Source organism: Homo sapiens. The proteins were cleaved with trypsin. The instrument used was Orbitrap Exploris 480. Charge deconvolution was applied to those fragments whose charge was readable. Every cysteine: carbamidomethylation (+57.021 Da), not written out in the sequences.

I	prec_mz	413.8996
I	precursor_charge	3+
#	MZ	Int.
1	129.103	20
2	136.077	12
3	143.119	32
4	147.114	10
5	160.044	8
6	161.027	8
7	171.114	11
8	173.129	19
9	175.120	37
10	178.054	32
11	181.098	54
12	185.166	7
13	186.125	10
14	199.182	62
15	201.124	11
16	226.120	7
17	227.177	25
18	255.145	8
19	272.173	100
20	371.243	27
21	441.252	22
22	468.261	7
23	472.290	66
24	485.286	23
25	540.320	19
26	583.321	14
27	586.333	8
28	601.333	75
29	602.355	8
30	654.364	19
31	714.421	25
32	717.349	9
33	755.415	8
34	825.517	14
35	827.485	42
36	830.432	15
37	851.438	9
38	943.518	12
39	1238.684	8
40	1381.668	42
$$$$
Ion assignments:
175.12  y1
272.17  y2
371.24  y3
186.13  y3^2
485.29  y4
755.42  b7
255.15  y2-NH3
468.26  y4-NH3
Candidate peptides:
#1 M[+15.9949]GNIIPLNVPR (90%)
Modifications: oxidation on M1
Formula: C54H94N16O15S
Theoretical neutral mass: 1238.6805 Da
Error: -2.9 ppm
Backbone bonds with an ion: 4 of 10
Species: Homo sapiens
Observed mass: 1238.677 Da
Order not shown by the fragments: M1-L7